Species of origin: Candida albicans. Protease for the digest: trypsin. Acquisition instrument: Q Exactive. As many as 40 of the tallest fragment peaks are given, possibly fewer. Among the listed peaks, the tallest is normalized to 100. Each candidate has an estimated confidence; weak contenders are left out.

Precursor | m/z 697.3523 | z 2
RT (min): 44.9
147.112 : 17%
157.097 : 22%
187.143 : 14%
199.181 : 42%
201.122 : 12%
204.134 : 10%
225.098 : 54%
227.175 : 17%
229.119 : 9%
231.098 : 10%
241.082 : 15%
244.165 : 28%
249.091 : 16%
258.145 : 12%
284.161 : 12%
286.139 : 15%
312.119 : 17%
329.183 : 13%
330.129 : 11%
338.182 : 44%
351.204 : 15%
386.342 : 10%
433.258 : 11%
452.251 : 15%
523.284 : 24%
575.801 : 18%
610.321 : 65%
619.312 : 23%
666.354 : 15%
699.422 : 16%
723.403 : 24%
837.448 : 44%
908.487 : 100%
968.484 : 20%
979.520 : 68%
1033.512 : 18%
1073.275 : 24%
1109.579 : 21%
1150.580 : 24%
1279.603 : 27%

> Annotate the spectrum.
147.11 y1 | 157.10 b2 | 201.12 y2-17 | 229.12 internal VE | 258.15 a3 | 286.14 b3 | 312.12 internal EEA-18 | 330.13 internal EEA | 452.25 y4 | 523.28 y5 | 610.32 y6 | 619.31 y12^2 | 723.40 y7 | 837.45 y8 | 908.49 y9 | 979.52 y10

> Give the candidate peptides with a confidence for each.
GVEEAANISASFAK (high, 99%)

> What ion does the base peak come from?
m/z 908.487, ion y9, the last 9 residues (ANISASFAK), charge 1+.

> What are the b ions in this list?
b2 and b3.

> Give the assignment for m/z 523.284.
m/z 523.284 represents y5, namely the last 5 residues (ASFAK), charge 1+.

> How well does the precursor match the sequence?
The m/z should be 697.3515 in theory, so the error is +1.1 ppm.